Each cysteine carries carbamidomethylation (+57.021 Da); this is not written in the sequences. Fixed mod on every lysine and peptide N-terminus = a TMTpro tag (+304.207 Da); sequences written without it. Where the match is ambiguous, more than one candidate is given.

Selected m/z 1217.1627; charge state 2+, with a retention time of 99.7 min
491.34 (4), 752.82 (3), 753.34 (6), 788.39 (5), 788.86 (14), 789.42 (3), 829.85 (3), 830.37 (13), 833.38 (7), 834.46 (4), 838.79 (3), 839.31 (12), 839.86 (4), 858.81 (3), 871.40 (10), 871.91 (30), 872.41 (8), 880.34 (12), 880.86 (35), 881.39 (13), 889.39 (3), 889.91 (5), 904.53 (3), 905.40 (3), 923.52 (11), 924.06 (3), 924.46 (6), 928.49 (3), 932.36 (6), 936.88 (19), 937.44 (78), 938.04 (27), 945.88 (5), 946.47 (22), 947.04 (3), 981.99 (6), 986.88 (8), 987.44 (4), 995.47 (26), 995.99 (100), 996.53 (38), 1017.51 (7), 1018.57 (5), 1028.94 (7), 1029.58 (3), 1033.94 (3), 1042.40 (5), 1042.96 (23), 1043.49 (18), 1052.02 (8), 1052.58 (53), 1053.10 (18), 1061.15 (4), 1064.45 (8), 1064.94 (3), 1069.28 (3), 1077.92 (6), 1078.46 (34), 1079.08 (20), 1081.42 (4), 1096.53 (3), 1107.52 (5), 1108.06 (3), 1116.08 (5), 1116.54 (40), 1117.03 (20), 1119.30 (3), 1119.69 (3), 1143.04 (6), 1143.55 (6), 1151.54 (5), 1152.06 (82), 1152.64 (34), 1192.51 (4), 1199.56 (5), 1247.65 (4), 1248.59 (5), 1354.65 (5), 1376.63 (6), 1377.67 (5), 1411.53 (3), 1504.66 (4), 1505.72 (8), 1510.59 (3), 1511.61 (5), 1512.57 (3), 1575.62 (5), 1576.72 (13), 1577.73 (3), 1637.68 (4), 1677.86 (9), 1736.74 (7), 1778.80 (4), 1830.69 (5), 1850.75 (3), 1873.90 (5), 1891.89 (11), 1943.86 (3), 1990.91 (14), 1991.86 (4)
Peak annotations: b15^2 (995.99), b18^2 (1152.06), b17^2 (1116.54), b12^2 (839.31), b6 (1017.51), b4 (833.38), b9 (1376.63), b9 13C (1377.67), b6 13C (1018.57), b14-NH3 (1873.90), b8 (1247.65), b10 (1504.66), b4 13C (834.46), b5 (904.53)
Proposed peptide: LYHDALTEEQATTLVIQAL, 99%
Mods: only the fixed ones
Theoretical neutral mass: 2432.3123 Da
Intensity explained: 24%
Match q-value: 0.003
Taxon: Streptomyces formicae
Neutral mass: 2432.311 Da
Termini: one end was not made by the enzyme
Residues whose order the peaks leave open: L1-D4, T7-E8, A11-T12, T13-V15, I16-Q17

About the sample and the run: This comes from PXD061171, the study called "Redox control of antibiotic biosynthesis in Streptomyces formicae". Species sampled: Streptomyces formicae. Conditions of this sample: material: whole-cell biomass; medium: SFM agar; time: 5 days growth. Cleavage enzyme: trypsin. Instrument: Orbitrap Eclipse (fragmentation by CID). Fragments were measured at unit resolution, so match them within 0.5 m/z.